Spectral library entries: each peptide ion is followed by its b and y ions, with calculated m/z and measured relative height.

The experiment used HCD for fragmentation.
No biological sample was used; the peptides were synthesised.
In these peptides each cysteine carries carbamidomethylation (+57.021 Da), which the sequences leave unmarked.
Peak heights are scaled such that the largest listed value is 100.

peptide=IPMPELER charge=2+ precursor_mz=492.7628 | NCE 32
175.119 <12> [y1]  211.144 <12> [b2]  322.174 <23> [y5^2]  342.185 <1> [b3]  387.694 <3> [y6^2]  417.246 <5> [y3]  436.221 <17> [y7^2]  546.288 <4> [y4]
568.280 <2> [b5]  643.341 <100> [y5]  774.381 <23> [y6]  871.434 <25> [y7]

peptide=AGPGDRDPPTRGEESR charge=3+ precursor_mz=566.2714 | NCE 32
129.066 <1> [b2]  175.119 <1> [y1]  262.151 <7> [y2]  391.194 <1> [y3]  466.233 <1> [y8^2]  514.760 <100> [y9^2]  554.268 <1> [b6]  572.273 <1> [y10^2]
577.258 <1> [y5]  653.810 <1> [b13^2]  669.295 <47> [b7]  718.332 <2> [b14^2]

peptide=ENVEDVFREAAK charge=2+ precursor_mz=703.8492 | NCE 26
147.113 <51> [y1]  218.150 <39> [y2]  244.093 <68> [b2]  289.187 <24> [y3]  343.161 <35> [b3]  418.230 <9> [y4]  468.251 <5> [y8^2]  472.204 <9> [b4]
532.772 <6> [y9^2]  559.759 <10> [b9^2]  574.331 <19> [y5]  582.306 <53> [y10^2]  587.231 <20> [b5]  595.278 <10> [b10^2]  630.796 <7> [b11^2]  639.328 <73> [y11^2]
721.399 <42> [y6]  820.468 <46> [y7]  935.495 <66> [y8]  989.469 <8> [b8]  1064.537 <100> [y9]  1118.511 <23> [b9]  1163.605 <32> [y10]  1189.548 <33> [b10]
1260.585 <65> [b11]

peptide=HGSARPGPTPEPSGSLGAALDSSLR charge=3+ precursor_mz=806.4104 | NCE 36
175.119 <26> [y1]  195.088 <53> [b2]  462.267 <100> [y4]  544.268 <49> [b11^2]  761.415 <40> [y7]  832.452 <26> [y8]  861.433 <19> [b9]  889.474 <92> [y9]
1002.558 <38> [y10]  1087.528 <57> [b11]  1112.072 <24> [y23^2]  1140.583 <48> [y24^2]  1146.611 <29> [y12]  1233.643 <23> [y13]  1330.696 <56> [y14]

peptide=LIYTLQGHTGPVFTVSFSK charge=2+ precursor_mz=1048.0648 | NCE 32
147.113 <33> [y1]  227.175 <77> [b2]  234.145 <60> [y2]  381.213 <33> [y3]  390.239 <26> [b3]  468.245 <100> [y4]  491.286 <43> [b4]  567.314 <27> [y5]
604.370 <9> [b5]  653.843 <14> [y12^2]  668.361 <29> [y6]  682.354 <8> [y13^2]  732.429 <10> [b6]  746.383 <13> [y14^2]  764.912 <8> [b14^2]  802.925 <22> [y15^2]
815.430 <28> [y7]  853.449 <19> [y16^2]  926.509 <44> [b8]  934.981 <35> [y17^2]  1011.551 <27> [y9]  1027.557 <23> [b9]  1068.572 <66> [y10]  1084.579 <18> [b10]
1169.620 <60> [y11]  1280.700 <13> [b12]  1306.679 <31> [y12]  1363.700 <88> [y13]  1427.768 <9> [b13]  1491.759 <26> [y14]  1604.843 <15> [y15]  1627.884 <10> [b15]
1705.891 <12> [y16]

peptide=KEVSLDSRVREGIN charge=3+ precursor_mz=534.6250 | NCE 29
133.061 <10> [y1]  258.145 <2> [b2]  357.213 <2> [b3]  458.248 <1> [b8^2]  465.759 <100> [y8^2]  523.273 <16> [y9^2]  579.815 <2> [y10^2]  623.331 <14> [y11^2]
672.356 <30> [b6]  672.865 <50> [y12^2]  737.386 <73> [y13^2]

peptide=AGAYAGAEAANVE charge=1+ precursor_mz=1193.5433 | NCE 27
129.066 <3> [b2]  200.103 <10> [b3]  247.129 <5> [y2]  363.166 <33> [b4]  432.209 <7> [y4]  434.203 <43> [b5]  491.225 <38> [b6]  503.246 <7> [y5]
562.262 <54> [b7]  632.289 <10> [y6]  691.305 <91> [b8]  703.326 <6> [y7]  760.347 <7> [y8]  762.342 <100> [b9]  831.384 <11> [y9]  833.379 <67> [b10]
947.422 <40> [b11]  994.448 <3> [y10]  1046.490 <66> [b12]  1065.485 <1> [y11]

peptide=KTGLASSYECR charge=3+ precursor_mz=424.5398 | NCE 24
168.078 <1> [y2^2]  175.119 <5> [y1]  230.150 <1> [b2]  232.600 <2> [y3^2]  236.150 <2> [b5^2]  279.666 <2> [b6^2]  287.171 <2> [b3]  314.131 <24> [y4^2]
335.150 <38> [y2]  357.647 <7> [y5^2]  400.255 <23> [b4]  401.163 <3> [y6^2]  464.192 <100> [y3]  471.293 <33> [b5]  558.325 <14> [b6]  627.255 <58> [y4]
645.357 <26> [b7]  714.288 <29> [y5]  801.320 <9> [y6]  808.420 <4> [b8]  872.357 <1> [y7]

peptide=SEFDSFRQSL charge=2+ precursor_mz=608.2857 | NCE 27
132.102 <7> [y1]  217.082 <75> [b2]  219.134 <12> [y2]  347.193 <2> [y3]  364.150 <8> [b3]  435.193 <2> [b7^2]  479.177 <6> [b4]  499.222 <3> [b8^2]
500.248 <19> [y8^2]  503.294 <14> [y4]  542.738 <4> [b9^2]  566.209 <2> [b5]  650.362 <18> [y5]  737.394 <50> [y6]  852.421 <71> [y7]  869.379 <10> [b7]
997.437 <11> [b8]  999.489 <100> [y8]  1084.469 <6> [b9]

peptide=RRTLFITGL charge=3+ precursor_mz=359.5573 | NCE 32
132.102 <66> [y1]  157.108 <6> [b2^2]  189.123 <27> [y2]  207.632 <12> [b3^2]  264.174 <22> [b4^2]  337.708 <100> [b5^2]  394.250 <22> [b6^2]  444.774 <20> [b7^2]
473.285 <21> [b8^2]  527.341 <9> [b4]  674.410 <24> [b5]

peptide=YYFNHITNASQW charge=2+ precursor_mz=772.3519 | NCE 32
205.097 <100> [y1]  327.134 <50> [b2]  333.156 <33> [y2]  419.698 <2> [b6^2]  420.188 <11> [y3]  470.222 <5> [b7^2]  474.202 <11> [b3]  491.225 <3> [y4]
527.243 <19> [b8^2]  562.762 <20> [b9^2]  588.245 <9> [b4]  605.268 <1> [y5]  670.307 <1> [b11^2]  706.315 <2> [y6]  725.304 <92> [b5]  838.388 <93> [b6]
939.436 <38> [b7]  956.458 <5> [y8]  1053.479 <44> [b8]  1070.501 <3> [y9]  1124.516 <64> [b9]  1211.548 <29> [b10]  1217.570 <5> [y10]  1339.607 <14> [b11]
1380.633 <1> [y11]